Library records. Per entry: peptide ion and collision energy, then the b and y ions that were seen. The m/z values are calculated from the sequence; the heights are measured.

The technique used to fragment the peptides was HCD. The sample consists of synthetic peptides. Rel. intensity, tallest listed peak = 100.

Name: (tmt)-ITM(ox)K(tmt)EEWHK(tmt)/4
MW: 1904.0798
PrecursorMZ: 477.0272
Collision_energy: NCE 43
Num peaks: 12
257.171 47 y2(2+)
343.254 15 b1
350.211 5 y3(2+)
376.276 100 y1
444.302 12 b2
474.801 7 b4(2+)
513.335 45 y2
539.323 5 b5(2+)
591.337 2 b3
603.844 5 b6(2+)
699.414 6 y3
828.457 1 y4

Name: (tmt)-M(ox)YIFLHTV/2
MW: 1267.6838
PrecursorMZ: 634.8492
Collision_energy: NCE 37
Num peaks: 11
110.071 100 H immonium
118.086 1 y1
219.134 7 y2
356.193 11 y3
377.206 5 b1
525.786 3 b6(2+)
540.269 9 b2
576.310 3 b7(2+)
653.353 18 b3
800.421 34 b4
913.505 23 b5

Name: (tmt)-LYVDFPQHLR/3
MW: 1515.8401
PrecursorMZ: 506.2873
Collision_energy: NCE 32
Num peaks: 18
175.119 8 y1
213.135 3 y3(2+)
277.164 1 y4(2+)
288.203 6 y2
325.690 45 y5(2+)
343.254 11 b1
399.224 15 y6(2+)
425.262 22 y3
506.318 32 b2
553.320 24 y4
605.386 14 b3
615.329 3 b8(2+)
650.373 63 y5
720.413 100 b4
797.442 6 y6
867.481 17 b5
912.469 5 y7
1092.593 1 b7

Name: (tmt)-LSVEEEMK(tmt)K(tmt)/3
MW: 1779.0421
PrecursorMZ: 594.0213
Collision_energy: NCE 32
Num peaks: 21
343.254 37 b1
367.270 7 y2(2+)
376.276 20 y1
430.286 15 b2
432.791 47 y3(2+)
497.312 38 y4(2+)
529.355 13 b3
561.833 38 y5(2+)
626.355 19 y6(2+)
658.397 24 b4
675.889 22 y7(2+)
702.894 18 b8(2+)
719.405 100 y8(2+)
733.534 5 y2
787.440 21 b5
864.574 4 y3
916.482 18 b6
993.617 2 y4
1047.523 4 b7
1122.659 3 y5
1251.702 4 y6

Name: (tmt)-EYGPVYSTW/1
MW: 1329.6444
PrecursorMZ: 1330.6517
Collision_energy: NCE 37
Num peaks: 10
205.097 5 y1
306.145 6 y2
359.213 100 b1
522.276 56 b2
579.298 89 b3
676.350 35 b4
775.419 53 b5
938.482 22 b6
1025.514 9 b7
1126.562 1 b8

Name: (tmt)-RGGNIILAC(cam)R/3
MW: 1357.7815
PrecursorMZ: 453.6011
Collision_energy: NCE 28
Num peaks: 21
175.119 24 y1
193.639 3 b1(2+)
222.150 3 b2(2+)
250.661 2 b3(2+)
260.139 8 y4(2+)
307.682 27 b4(2+)
316.681 6 y5(2+)
335.150 6 y2
364.224 28 b5(2+)
406.187 38 y3
420.766 68 b6(2+)
477.308 56 b7(2+)
512.827 49 b8(2+)
519.271 100 y4
592.842 20 b9(2+)
614.357 4 b4
632.355 38 y5
727.441 10 b5
745.439 6 y6
840.525 2 b6
1024.646 2 b8

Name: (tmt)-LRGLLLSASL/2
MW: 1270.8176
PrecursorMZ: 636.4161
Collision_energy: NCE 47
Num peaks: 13
132.102 91 y1
219.134 100 y2
343.254 36 b1
391.776 84 b5(2+)
448.318 62 b6(2+)
491.834 64 b7(2+)
499.355 18 b2
527.353 11 b8(2+)
556.377 16 b3
669.461 48 b4
782.545 66 b5
895.629 20 b6
982.661 21 b7

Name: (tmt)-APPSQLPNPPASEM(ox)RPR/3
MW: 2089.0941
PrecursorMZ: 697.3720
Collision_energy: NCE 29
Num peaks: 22
175.119 14 y1
272.172 14 y2
288.158 18 y4(2+)
301.207 68 b1
398.260 7 b2
528.766 50 y9(2+)
582.345 14 b4
634.314 39 y11(2+)
690.856 4 y12(2+)
710.403 100 b5
798.402 4 y14(2+)
823.488 93 b6
846.928 7 y15(2+)
895.454 68 y16(2+)
909.972 4 b15(2+)
958.499 7 b16(2+)
959.473 18 y8
1034.583 54 b8
1056.526 21 y9
1170.568 4 y10
1267.621 11 y11
1515.800 4 b13

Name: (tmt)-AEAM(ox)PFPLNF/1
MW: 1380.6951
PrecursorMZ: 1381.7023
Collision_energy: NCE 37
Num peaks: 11
166.086 1 y1
280.129 10 y2
301.207 19 b1
393.213 2 y3
430.250 68 b2
490.266 16 y4
501.287 100 b3
648.322 31 b4
734.387 2 y6
745.375 3 b5
892.444 6 b6

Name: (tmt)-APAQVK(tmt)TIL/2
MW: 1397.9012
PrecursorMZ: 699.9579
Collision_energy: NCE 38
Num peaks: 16
132.102 1 y1
245.186 2 y2
301.207 100 b1
398.260 4 b2
469.297 8 b3
527.345 22 b6(2+)
549.858 2 y8(2+)
577.869 33 b7(2+)
597.356 18 b4
634.411 24 b8(2+)
696.424 12 b5
703.492 22 y4
802.560 12 y5
930.619 8 y6
1001.656 7 y7
1098.708 47 y8

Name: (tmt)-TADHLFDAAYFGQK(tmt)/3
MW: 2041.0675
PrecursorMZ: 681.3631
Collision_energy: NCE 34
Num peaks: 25
252.671 1 y2(2+)
327.674 52 b4(2+)
354.716 1 y4(2+)
376.276 17 y1
384.216 35 b5(2+)
457.750 13 b6(2+)
504.334 10 y2
515.264 100 b7(2+)
517.282 22 b3
550.782 81 b8(2+)
561.356 55 y3
586.301 55 b9(2+)
654.341 29 b4
667.833 5 b10(2+)
708.424 42 y4
767.425 7 b5
871.488 21 y5
914.493 1 b6
942.525 10 y6
1013.562 5 y7
1029.520 3 b7
1100.557 2 b8
1128.589 5 y8
1171.594 3 b9
1275.657 3 y9